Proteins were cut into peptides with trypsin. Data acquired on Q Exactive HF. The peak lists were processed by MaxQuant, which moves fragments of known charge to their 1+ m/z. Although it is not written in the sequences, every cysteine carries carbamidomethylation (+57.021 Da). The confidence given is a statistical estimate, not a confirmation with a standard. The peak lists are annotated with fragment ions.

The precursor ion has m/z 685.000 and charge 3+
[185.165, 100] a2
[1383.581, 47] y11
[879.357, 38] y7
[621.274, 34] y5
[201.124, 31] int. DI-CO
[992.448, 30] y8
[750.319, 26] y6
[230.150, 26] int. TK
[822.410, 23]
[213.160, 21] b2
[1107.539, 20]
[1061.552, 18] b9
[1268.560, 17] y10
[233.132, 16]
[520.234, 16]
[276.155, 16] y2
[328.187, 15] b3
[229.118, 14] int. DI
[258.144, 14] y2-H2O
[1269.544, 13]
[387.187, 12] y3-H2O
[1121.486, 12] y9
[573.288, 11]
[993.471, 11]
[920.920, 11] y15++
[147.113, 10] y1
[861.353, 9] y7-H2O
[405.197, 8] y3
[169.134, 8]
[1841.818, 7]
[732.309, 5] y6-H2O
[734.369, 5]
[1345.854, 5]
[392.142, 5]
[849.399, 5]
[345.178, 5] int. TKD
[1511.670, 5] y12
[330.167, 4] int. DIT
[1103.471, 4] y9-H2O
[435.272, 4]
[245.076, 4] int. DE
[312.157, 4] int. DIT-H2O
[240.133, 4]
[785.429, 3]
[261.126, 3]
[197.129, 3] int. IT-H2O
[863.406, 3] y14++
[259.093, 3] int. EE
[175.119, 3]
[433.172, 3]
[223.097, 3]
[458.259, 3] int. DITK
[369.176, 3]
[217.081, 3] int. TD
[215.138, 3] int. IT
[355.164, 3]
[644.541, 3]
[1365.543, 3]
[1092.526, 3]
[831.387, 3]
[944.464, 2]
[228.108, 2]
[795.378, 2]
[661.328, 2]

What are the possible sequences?
- LVDITKDFELEETDEEK, confident, 99%

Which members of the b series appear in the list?
b2, b3 and b9.

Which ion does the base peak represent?
It is a2 at m/z 185.165: the first 2 residues (LV), charge 1+, minus CO.

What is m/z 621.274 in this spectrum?
m/z 621.274 is assigned as y5, that is, the last 5 residues (TDEEK), charge 1+.

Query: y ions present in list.
y1, y2, y3, y5, y6, y7, y8, y9, y10, y11, y12, y14 and y15.